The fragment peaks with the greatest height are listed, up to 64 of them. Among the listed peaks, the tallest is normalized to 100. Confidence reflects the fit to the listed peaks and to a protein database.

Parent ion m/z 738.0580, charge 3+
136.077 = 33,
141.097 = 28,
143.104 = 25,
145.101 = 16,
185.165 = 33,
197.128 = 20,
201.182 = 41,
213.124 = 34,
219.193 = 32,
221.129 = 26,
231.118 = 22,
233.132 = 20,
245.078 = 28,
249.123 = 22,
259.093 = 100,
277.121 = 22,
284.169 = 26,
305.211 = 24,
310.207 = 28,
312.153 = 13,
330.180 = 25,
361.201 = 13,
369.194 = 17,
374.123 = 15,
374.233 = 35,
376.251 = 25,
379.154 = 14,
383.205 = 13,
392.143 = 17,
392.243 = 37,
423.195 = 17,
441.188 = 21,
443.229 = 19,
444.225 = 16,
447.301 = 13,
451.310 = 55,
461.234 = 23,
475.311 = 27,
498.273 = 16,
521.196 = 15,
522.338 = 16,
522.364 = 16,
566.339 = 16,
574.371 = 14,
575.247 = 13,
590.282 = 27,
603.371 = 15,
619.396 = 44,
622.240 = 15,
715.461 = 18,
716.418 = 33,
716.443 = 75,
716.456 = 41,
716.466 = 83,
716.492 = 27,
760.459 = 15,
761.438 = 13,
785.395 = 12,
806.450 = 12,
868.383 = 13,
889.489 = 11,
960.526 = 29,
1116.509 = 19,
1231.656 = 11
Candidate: (ac)-AVFTFEDEITSTLPPAK(itraq8)
Match probability: 0.90
Modified residues: acetylation on the N-terminus and an iTRAQ 8-plex tag on K17
Chemical formula: C95[13C]7H158N21[15N]O32
Mass error: -4.3 ppm
Intensity explained: 19%
Bond coverage: 6 of 16
Precursor neutral mass: 2211.152 Da
Order not fixed by the main ion series: A1-V2, F3-T4, F5-L13
Peak assignments: 451.310 is y1, 522.364 is y2, 619.396 is y3, 310.207 is y3^2+, 716.456 is y4, 213.124 is b2, 461.234 is b4, 443.229 is b4-H2O, 590.282 is b5-H2O, 305.211 is whole tag

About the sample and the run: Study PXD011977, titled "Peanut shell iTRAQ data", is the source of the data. The specimen is from Arachis hypogaea. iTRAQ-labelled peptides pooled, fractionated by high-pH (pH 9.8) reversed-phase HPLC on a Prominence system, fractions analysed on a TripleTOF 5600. The sample: run type: fraction series; material: shell; extract: high-pH reversed-phase peptide fraction; itraq channels: mixed treatment conditions. The digestion used trypsin. What were the spectra measured on? TripleTOF 5600.